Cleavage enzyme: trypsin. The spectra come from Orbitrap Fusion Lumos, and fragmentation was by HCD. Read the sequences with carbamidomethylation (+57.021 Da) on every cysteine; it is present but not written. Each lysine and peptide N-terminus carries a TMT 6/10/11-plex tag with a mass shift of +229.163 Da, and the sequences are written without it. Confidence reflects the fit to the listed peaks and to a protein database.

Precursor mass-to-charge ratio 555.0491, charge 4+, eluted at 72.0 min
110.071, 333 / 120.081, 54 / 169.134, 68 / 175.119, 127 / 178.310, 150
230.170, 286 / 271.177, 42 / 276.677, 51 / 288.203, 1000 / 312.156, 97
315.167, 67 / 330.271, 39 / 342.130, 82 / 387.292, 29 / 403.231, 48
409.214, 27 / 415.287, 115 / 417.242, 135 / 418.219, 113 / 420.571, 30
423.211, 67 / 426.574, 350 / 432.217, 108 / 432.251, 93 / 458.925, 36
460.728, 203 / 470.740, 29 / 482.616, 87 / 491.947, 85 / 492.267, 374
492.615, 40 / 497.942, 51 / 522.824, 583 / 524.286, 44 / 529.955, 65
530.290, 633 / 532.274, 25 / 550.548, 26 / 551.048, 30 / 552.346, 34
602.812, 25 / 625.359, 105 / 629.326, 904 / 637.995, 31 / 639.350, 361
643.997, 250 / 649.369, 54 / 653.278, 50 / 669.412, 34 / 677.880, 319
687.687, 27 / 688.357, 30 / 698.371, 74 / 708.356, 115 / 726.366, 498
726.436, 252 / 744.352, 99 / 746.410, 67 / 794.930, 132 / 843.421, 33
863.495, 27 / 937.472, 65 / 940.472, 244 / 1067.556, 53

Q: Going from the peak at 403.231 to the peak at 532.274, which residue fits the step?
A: The separation is 129.043, consistent with glutamate (E) at residue mass 129.043.

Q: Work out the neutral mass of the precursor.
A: 2216.167 Da, the result of (m/z minus 1.00728) times 4.

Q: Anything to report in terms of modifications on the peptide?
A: No, none to report.

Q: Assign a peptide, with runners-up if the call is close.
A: FDFSHGKPVDPEDLR - 0.99

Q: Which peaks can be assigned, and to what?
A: {"175.119": "y1", "288.203": "y2", "403.231": "y3", "532.274": "y4", "629.326": "y5", "315.167": "y5 2+", "744.352": "y6", "843.421": "y7", "940.472": "y8", "470.740": "y8 2+", "649.369": "y9 2+", "677.880": "y10 2+", "746.410": "y11 2+", "497.942": "y11 3+", "492.267": "b2", "726.366": "b4", "432.217": "b5 2+", "460.728": "b6 2+", "639.350": "b7 2+", "426.574": "b7 3+", "458.925": "b8 3+", "491.947": "b9 3+", "794.930": "b10 2+", "530.290": "b10 3+", "643.997": "b13 3+", "271.177": "y2-NH3", "708.356": "b4-H2O", "423.211": "b5-H2O 2+", "698.371": "a4", "550.548": "precursor-H2O 4+", "312.156": "internal-PVD", "342.130": "internal-DPE", "387.292": "internal-GK-CO", "415.287": "internal-GK", "552.346": "internal-HGK", "653.278": "internal-PVDPED", "669.412": "internal-KPVD", "110.071": "Imm-H", "120.081": "Imm-F", "230.170": "intact tag"}

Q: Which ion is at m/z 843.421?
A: For m/z 843.421, the assignment is y7: the last 7 residues (VDPEDLR), charge 1+.

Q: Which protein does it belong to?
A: Alanine--tRNA ligase (ALATS, P36428), residues 678 to 692 (shared; other genes: 4).

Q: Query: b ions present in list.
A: b2, b4, b5, b6, b7, b8, b9, b10 and b13.

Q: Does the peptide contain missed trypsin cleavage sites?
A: None.